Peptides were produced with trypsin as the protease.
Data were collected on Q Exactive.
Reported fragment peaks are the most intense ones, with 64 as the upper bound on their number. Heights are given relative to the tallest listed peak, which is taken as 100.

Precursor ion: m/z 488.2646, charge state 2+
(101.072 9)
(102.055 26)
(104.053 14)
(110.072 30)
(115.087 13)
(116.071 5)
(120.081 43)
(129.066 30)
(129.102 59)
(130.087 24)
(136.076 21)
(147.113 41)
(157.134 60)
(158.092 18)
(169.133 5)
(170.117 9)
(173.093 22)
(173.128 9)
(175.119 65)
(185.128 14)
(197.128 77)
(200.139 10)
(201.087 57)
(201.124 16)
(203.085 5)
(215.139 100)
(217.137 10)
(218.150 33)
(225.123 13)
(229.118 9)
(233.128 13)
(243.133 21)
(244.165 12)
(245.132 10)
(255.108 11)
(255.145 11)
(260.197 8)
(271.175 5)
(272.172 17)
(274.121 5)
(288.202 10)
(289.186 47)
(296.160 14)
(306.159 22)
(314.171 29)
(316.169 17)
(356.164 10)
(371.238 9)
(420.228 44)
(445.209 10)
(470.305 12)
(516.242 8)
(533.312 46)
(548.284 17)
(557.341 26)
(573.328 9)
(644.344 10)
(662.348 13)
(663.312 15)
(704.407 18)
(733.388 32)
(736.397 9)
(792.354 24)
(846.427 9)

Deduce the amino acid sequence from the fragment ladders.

A neutral mass of 974.515 Da follows from the precursor at m/z 488.2646 with charge 2+.

The y-ion series, read from the C-terminus, with a start of 19.018 (water plus a proton):
y1 147.113: +128.095 = K
y2 218.150: +71.037 = A
y3 289.186: +71.036 = A
y4 420.228: +131.042 = M
y5 533.312: +113.084 = L/I
y6 662.348: +129.036 = E
y7 733.388: +71.040 = A
From the final y ion to the whole peptide (MH+): 242.13 = tentatively E + L/I, or K + N, order unknown

b-ion series, N-terminus onward, starting at 1.007 (a proton):
b2 243.133: +242.126 = tentatively E + L/I, or K + N, order unknown
b3 314.171: +71.038 = A

Together the steps give {242.126}AELMAAK, with each open stretch written as its mass. L stands for leucine or isoleucine, which have the same mass.

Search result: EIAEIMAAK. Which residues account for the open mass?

242.126 Da is EI, whose residues add up to 242.127.
Its calculated mass is 974.511 Da, and the precursor gives 974.515.

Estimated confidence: 99%
Peak identities:
  147.11 y1
  218.15 y2
  289.19 y3
  420.23 y4
  533.31 y5
  662.35 y6
  733.39 y7
  243.13 b2
  314.17 b3
  129.10 y1-H2O
  130.09 y1-NH3
  200.14 y2-H2O
  201.12 y2-NH3
  271.18 y3-H2O
  644.34 y6-H2O
  225.12 b2-H2O
  296.16 b3-H2O
  102.06 a1
  215.14 a2
  274.12 MAA internal
  316.17 IMA internal
  445.21 AEIM internal
  104.05 M immonium